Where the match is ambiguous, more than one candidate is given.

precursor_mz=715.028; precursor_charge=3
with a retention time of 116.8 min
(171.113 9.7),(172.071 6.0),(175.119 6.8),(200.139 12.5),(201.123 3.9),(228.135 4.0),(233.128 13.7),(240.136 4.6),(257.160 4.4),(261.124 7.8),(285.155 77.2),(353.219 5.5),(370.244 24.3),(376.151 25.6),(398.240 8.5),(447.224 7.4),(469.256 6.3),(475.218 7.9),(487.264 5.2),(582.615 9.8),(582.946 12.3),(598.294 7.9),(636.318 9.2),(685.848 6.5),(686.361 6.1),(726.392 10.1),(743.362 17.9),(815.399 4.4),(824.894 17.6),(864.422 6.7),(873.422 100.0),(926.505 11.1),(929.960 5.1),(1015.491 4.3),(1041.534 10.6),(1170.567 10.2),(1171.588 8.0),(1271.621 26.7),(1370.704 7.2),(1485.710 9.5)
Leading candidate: LGNLPYDVTEDSIKEFFR
ID confidence: 0.99
Elemental formula: C98H147N23O31; Calculated monoisotopic mass: 2142.0633 Da; Matched intensity: 88%; Backbone bonds with an ion: 15 of 17; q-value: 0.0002; Taxon: Cricetulus griseus; Precursor neutral mass: 2142.062 Da; Peptide ends: one end was not made by the enzyme; Order taken from the database: S12-I13
Peak identities: 873.422: y14(2+); 285.155: b3; 1271.621: y10; 376.151: int(PYD); 370.244: a4; 743.362: y12(2+); 824.894: y13(2+); 233.128: int(PY-CO); 200.139: int(NL-CO); 926.505: y7; 1041.534: y8; 1170.567: y9; 726.392: y5; 171.113: b2; 1485.710: y12; 636.318: y10(2+); 398.240: b4; 598.294: y4; 475.218: int(PYDV); 261.124: int(PY); 1370.704: y11; 175.119: y1; 864.422: y14-H2O(2+); 685.848: y11(2+); 469.256: y3; 172.071: int(GN); 929.960: y15(2+); 257.160: a3; 1015.491: y17(2+); 228.135: int(NL); 201.123: int(VT)

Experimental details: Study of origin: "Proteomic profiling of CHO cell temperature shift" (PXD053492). Sample species: Cricetulus griseus. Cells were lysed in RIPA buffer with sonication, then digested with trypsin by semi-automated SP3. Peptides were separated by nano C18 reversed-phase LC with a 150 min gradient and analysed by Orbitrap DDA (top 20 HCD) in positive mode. Sample details: strain: CHO-K1 (monoclonal antibody producing); material: cells; medium: SFM-II; treatment: 37 °C (no shift). Proteins were digested with trypsin. Note that the data were acquired on Orbitrap Eclipse with HCD fragmentation.